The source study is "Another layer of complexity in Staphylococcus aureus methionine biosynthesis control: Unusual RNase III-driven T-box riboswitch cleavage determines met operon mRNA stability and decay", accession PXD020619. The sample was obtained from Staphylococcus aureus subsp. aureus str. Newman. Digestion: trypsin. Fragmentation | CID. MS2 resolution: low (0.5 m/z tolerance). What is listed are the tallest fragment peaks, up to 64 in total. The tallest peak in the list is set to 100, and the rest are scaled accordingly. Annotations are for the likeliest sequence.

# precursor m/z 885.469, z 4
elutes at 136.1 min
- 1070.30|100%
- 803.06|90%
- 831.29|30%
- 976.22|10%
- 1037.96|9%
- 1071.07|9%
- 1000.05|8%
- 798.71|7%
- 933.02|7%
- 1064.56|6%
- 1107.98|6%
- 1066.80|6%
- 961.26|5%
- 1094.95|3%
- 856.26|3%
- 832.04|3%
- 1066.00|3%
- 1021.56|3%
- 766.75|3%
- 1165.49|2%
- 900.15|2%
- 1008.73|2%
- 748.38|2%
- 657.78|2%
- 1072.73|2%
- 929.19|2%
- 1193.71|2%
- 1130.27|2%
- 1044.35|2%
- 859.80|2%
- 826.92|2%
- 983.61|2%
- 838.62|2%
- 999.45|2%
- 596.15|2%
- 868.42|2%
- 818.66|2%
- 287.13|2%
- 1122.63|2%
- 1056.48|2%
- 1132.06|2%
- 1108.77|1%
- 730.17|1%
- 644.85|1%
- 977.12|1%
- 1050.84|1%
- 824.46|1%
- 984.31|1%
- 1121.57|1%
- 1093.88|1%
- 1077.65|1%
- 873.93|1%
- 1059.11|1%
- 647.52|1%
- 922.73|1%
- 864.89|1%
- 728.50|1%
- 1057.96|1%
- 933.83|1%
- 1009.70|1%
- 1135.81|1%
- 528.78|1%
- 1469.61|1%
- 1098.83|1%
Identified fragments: 1070.30 -> y30+++, 976.22 -> y27+++, 1037.96 -> y29+++, 1107.98 -> y31+++, 961.26 -> y19++, 1094.95 -> b21++, 856.26 -> y24+++, 1066.00 -> y21++, 900.15 -> y25+++
Putative IDs:
1. FALPNAEVMIH(cam)QPLGGAQGQATEIEIAANHILK: 0.45
2. (cam)-FALPNAEVMIHQPLGGAQGQATEIEIAANHILK: 0.20
3. FALPNAEVM(cam)IHQPLGGAQGQATEIEIAANHILK: 0.10
4. FALPNAE(cam)VMIHQPLGGAQGQATEIEIAANHILK: 0.05
5. anything else: 0.20
From protein: ATP-dependent Clp protease proteolytic subunit (clpP, A6QF76) | Residues: 113-145 | Measured neutral mass: 3537.847 Da